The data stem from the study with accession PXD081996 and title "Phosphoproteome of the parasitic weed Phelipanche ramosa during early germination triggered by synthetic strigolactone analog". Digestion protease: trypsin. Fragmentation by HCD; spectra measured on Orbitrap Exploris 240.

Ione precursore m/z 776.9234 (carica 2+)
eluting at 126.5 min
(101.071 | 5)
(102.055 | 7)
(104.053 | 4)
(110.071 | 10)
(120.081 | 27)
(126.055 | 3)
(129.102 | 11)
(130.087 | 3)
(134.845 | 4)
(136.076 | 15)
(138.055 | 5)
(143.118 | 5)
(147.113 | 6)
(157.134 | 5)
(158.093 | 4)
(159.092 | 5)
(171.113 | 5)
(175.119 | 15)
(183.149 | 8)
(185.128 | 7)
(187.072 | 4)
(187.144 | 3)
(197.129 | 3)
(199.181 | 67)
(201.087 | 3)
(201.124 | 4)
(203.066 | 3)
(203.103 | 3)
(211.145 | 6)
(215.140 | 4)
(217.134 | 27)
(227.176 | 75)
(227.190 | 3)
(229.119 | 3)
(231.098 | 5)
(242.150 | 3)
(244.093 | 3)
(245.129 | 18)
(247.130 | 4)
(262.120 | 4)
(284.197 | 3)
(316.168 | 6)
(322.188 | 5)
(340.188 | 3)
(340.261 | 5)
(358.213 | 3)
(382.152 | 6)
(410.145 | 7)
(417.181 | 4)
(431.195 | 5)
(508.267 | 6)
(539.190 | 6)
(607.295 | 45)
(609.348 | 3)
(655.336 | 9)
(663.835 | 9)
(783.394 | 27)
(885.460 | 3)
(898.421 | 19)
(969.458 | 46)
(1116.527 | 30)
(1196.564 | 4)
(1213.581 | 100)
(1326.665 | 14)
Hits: unassigned
Measured neutral mass: 1551.832 Da